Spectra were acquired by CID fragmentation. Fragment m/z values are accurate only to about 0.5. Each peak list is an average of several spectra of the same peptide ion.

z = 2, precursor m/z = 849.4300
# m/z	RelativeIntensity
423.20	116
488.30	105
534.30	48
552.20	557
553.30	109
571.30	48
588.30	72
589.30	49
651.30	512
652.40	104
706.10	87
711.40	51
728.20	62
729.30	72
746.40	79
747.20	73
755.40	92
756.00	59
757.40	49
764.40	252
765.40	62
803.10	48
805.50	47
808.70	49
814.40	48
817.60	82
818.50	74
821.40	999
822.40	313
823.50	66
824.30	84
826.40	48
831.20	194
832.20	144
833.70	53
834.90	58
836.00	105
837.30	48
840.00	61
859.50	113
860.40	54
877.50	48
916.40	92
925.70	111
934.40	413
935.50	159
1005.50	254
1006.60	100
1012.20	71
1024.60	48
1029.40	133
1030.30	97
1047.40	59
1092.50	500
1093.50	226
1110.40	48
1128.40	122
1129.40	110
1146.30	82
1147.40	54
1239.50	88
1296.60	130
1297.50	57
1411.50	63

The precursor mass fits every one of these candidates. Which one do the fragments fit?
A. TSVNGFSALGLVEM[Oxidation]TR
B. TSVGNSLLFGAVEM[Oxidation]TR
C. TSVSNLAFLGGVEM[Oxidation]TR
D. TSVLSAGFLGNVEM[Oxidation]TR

Answer: A

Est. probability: 0.99
Matched peaks:
- y3, 423.20
- y4, 552.20
- y4 iso1, 553.30
- b6-H2O, 588.30
- y5, 651.30
- y5 iso1, 652.40
- y13²⁺, 706.10
- y14²⁺, 755.40
- y6, 764.40
- y6 iso1, 765.40
- y7, 821.40
- y7 iso1, 822.40
- b9, 877.50
- b10-H2O, 916.40
- y8 or b10, 934.40
- y9, 1005.50
- y9 iso1, 1006.60
- b11-H2O, 1029.40
- b11-H2O iso1, 1030.30
- b11, 1047.40
- y10, 1092.50
- y10 iso1, 1093.50
- y11, 1239.50
- y12, 1296.60
- y12 iso1, 1297.50